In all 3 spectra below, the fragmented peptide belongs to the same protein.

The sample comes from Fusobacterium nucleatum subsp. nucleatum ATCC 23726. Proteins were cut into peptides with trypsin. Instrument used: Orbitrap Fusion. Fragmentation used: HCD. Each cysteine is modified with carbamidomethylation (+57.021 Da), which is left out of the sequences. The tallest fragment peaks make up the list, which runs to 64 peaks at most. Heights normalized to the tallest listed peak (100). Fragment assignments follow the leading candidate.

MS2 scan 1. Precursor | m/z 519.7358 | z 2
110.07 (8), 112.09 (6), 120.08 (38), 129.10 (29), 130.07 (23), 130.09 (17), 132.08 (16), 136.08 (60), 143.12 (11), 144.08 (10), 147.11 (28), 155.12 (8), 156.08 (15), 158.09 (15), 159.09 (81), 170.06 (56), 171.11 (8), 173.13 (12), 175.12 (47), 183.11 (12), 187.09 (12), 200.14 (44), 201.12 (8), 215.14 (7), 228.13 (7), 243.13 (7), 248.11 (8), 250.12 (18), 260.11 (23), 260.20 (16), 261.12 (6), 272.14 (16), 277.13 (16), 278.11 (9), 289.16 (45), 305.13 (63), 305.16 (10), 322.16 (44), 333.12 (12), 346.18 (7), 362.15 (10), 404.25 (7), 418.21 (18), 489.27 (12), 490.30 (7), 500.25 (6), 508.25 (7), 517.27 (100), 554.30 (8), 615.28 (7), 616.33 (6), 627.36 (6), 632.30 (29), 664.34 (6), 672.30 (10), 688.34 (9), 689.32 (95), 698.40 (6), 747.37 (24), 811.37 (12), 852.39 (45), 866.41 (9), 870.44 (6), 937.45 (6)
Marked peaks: {"175.12": "y1+ +R", "289.16": "y2+ +N", "418.21": "y3+ +E", "517.27": "y4+ +V", "632.30": "y5+ +N[+0.9840]", "689.32": "y6+ +G", "852.39": "y7+ +Y", "158.09": "y1-NH3+", "272.14": "y2-NH3+", "500.25": "y4-NH3+", "615.28": "y5-NH3+", "672.30": "y6-NH3+", "322.16": "a2+", "112.09": "R-NH3 immonium", "136.08": "Y immonium", "159.09": "W immonium"}
Peptide call: WYGN[+0.9840]VENR
Reliability: 99%

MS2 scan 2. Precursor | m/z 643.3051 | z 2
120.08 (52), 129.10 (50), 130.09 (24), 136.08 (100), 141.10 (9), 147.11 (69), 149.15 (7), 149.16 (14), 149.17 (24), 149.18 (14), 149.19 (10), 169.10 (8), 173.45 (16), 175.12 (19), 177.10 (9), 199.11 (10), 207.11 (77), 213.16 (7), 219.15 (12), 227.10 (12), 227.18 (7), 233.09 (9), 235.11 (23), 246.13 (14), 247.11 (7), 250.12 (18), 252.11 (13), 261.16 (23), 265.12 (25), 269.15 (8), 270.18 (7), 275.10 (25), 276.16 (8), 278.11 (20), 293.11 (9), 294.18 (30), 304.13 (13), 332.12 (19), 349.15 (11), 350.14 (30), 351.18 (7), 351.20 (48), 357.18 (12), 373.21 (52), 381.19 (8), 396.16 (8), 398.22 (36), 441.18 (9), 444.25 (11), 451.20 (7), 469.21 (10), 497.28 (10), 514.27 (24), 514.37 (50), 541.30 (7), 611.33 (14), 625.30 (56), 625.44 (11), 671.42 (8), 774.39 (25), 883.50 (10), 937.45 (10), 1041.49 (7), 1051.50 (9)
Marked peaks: {"147.11": "y1+ +K", "261.16": "y2+ +N", "398.22": "y3+ +H", "497.28": "y4+ +V", "611.33": "y5+ +N", "774.39": "y6+ +Y", "937.45": "y7+ +Y", "1051.50": "y8+ +N", "235.11": "b2+ +AY", "349.15": "b3+ +N", "129.10": "y1-H2O+", "130.09": "y1-NH3+", "381.19": "y3-NH3+", "332.12": "b3-NH3+", "207.11": "a2+", "351.18": "internal NVH", "441.18": "internal YNY", "136.08": "Y immonium"}
Peptide call: AYNYYNVHNK
Reliability: 99%

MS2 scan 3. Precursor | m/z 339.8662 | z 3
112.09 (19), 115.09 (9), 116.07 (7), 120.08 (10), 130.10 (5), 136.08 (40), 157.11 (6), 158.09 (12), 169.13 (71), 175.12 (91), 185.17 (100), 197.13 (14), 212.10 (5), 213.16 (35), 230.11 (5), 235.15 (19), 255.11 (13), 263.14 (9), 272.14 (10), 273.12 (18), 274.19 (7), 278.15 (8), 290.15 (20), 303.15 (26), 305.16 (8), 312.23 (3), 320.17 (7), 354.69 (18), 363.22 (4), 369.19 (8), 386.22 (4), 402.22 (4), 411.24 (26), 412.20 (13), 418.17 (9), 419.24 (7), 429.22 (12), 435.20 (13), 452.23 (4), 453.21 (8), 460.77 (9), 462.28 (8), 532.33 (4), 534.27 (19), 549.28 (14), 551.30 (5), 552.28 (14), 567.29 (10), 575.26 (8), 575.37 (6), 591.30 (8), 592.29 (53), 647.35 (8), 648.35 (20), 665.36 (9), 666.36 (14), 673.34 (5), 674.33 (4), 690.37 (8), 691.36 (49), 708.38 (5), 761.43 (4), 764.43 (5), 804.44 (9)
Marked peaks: {"175.12": "y1+ +R", "290.15": "y2+ +D", "305.16": "y4++ +YR", "708.38": "y5+ +V", "354.69": "y5++", "411.24": "y6++ +I", "460.77": "y7++ +V", "197.13": "b2+ +PV", "157.11": "y1-H2O+", "158.09": "y1-NH3+", "272.14": "y2-H2O+", "273.12": "y2-NH3+", "429.22": "y3-NH3+", "591.30": "y4-H2O+", "592.29": "y4-NH3+", "690.37": "y5-H2O+", "691.36": "y5-NH3+", "804.44": "y6-NH3+", "169.13": "a2+", "185.17": "internal VI-CO", "213.16": "internal VI", "235.15": "internal VY-CO", "263.14": "internal VY", "312.23": "internal VIV", "320.17": "internal YR", "419.24": "internal VYR", "435.20": "internal YRD", "532.33": "internal IVYR", "534.27": "internal VYRD", "112.09": "R-NH3 immonium", "136.08": "Y immonium"}
Peptide call: PVIVYRDR
Reliability: 99%

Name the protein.
Major outer membrane protein (HMPREF0397_1003, D5RCR8).

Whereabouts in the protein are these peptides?
PVIVYRDR (41-48), WYGNVENR (66-73), AYNYYNVHNK (240-249).

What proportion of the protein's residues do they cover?
covered=26; length=368 residues; coverage=7%